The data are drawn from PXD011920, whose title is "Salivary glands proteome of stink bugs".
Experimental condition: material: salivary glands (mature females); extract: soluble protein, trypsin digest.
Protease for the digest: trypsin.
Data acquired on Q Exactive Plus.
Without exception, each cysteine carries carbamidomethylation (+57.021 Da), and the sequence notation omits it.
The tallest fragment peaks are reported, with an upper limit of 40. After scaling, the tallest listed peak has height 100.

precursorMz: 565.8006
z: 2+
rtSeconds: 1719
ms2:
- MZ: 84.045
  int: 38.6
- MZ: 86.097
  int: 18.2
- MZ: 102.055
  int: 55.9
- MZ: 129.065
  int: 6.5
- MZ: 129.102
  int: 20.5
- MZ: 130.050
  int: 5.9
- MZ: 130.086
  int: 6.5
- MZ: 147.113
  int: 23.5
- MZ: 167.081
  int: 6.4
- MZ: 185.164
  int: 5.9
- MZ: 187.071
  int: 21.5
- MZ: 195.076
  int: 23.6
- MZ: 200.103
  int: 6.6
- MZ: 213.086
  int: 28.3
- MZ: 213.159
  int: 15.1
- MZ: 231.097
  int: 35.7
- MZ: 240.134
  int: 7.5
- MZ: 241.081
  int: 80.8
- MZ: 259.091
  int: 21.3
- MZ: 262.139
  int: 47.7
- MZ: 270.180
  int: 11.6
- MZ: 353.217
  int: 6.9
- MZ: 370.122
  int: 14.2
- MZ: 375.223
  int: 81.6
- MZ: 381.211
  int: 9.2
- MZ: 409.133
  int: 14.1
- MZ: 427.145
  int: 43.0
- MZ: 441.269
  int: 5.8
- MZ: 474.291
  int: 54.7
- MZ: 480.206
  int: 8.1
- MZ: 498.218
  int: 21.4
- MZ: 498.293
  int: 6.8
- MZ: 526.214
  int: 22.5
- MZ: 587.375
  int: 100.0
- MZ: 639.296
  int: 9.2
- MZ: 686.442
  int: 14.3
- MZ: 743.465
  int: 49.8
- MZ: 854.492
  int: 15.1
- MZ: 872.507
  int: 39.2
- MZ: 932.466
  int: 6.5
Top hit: EEEGVLVLDK
Confidence: almost certain
Modified residues: none | Calculated monoisotopic mass: 1129.5867 Da | Precursor error: -0.0 ppm | Share of listed intensity explained: 84% | Bond coverage: 8 of 9 | Precursor neutral mass: 1129.587 Da | Order not fixed by the main ion series: none
Matched peaks: 587.375: y_5, 375.223: y_3, 241.081: b_2-H2O, 102.055: a_1, 474.291: y_4, 743.465: y_7, 262.139: y_2, 427.145: b_4-H2O, 872.507: y_8, 84.045: Imm-E-H2O, 231.097: a_2, 147.113: y_1, 526.214: b_5-H2O, 187.071: int EG, 259.091: b_2, 129.102: y_1-H2O, 86.097: Imm-L/I, 213.159: int VL, 854.492: y_8-H2O, 686.442: y_6, 370.122: b_3-H2O, 270.180: int GVL, 639.296: b_6-H2O, 130.086: y_1-NH3, 185.164: int VL-CO, 441.269: int LVLD